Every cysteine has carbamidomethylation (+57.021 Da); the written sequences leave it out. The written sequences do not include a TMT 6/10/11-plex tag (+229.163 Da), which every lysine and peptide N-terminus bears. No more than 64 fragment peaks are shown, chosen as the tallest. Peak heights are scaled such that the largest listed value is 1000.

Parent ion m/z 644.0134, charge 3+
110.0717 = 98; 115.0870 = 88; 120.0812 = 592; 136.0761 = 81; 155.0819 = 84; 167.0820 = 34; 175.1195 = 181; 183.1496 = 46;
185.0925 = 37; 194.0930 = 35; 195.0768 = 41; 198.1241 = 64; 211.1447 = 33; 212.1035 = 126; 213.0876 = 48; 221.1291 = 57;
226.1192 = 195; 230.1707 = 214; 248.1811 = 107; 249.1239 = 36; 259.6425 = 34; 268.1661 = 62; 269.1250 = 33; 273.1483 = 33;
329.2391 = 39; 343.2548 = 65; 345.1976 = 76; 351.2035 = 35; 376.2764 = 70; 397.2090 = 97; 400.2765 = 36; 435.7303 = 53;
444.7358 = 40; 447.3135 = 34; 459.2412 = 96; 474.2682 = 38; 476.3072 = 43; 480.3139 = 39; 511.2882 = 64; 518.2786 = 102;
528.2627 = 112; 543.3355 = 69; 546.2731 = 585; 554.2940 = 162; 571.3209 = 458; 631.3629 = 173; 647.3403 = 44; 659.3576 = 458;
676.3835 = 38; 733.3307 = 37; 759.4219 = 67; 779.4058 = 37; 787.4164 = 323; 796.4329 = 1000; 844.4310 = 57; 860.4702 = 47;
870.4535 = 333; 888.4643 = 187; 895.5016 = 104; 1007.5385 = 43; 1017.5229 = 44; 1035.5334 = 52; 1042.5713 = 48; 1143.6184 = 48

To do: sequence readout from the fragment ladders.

The precursor has m/z 644.0134 and charge 3+, which gives a neutral mass of 1929.018 Da.

The y series goes from the C-terminus, and its starting value is water plus a proton (19.018):
y1 175.1195: +156.1017 = R
y? 474.2682: +299.1487 = possibly L/I + W (order not shown)
y? 571.3209: +97.0527 = P
y? 796.4329: +225.1120 = possibly P + Q (order not shown)
y? 895.5016: +99.0687 = V
y? 1042.5713: +147.0697 = F
y? 1143.6184: +101.0471 = T
From the final y ion to the whole peptide (MH+): 786.41 = an unresolved gap

From the N-terminus, the b series, with one proton (1.007) as its origin:
b1 345.1976: +344.1903 = perhaps D, after taking off the terminal +229.16
b2 459.2412: +114.0436 = N
b3 546.2731: +87.0319 = S
b4 659.3576: +113.0845 = L/I
b5 787.4164: +128.0588 = Q
b6 888.4643: +101.0479 = T
b7 1035.5334: +147.0691 = F

These steps get as far as [344.1903]NSLQTFV[225.1120]P[299.1487]R, leaving the gaps open. L = Leu or Ile.

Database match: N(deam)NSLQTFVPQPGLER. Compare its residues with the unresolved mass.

(tmt)-N(deam) accounts for the 344.1903 gap (calc. 344.190).
PQ accounts for the 225.1120 gap (calc. 225.111).
GLE accounts for the 299.1487 gap (calc. 299.148).
The peptide's calculated mass is 1929.016 Da.

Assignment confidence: fairly confident
Peak annotations:
175.1195 y1 +R
474.2682 y4 +GLE
571.3209 y5 +P
796.4329 y7 +PQ
895.5016 y8 +V
1042.5713 y9 +F
1143.6184 y10 +T
345.1976 b1 +N(deam)
459.2412 b2 +N
546.2731 b3 +S
659.3576 b4 +L
787.4164 b5 +Q
888.4643 b6 +T
1035.5334 b7 +F
554.2940 y5-NH3
779.4058 y7-NH3
528.2627 b3-H2O
870.4535 b6-H2O
1017.5229 b7-H2O
518.2786 a3
631.3629 a4
759.4219 a5
860.4702 a6
1007.5385 a7
155.0819 PG internal
198.1241 PQ-CO internal
221.1291 TF-CO internal
226.1192 PQ internal
249.1239 TF internal
268.1661 PGL internal
397.2090 PGLE internal
120.0812 imm F
230.1707 cleaved tag